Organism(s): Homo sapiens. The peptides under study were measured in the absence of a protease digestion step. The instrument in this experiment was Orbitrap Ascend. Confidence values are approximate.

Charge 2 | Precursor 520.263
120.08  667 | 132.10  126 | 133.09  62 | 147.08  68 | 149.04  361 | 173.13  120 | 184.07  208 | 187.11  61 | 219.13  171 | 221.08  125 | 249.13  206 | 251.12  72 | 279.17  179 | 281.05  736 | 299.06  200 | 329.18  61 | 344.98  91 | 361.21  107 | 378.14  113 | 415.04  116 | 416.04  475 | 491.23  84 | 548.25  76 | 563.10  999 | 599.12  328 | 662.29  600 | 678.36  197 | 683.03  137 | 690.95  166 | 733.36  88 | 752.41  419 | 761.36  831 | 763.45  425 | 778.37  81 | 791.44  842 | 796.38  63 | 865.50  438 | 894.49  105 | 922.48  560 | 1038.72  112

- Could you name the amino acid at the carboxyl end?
  L/I = leucine or isoleucine.

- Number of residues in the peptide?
  9 residues.

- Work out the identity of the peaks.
  y1 +L 132.10
y2 +F 279.17
b3 +[-17.0265]-QHE 378.14
b4 +L 491.23
b5 +G 548.25
b6 +N 662.29
b7 +V 761.36
a7 733.36
immonium F 120.08

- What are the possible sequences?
  [-17.0265]-QHELGNVFL 99%
Probable co-eluting peptide: SSLSRFLMV (2+, m/z 520.28): y2 249.13, b6 678.36, y6 752.41, b7 791.44, y7 865.50, b8 922.48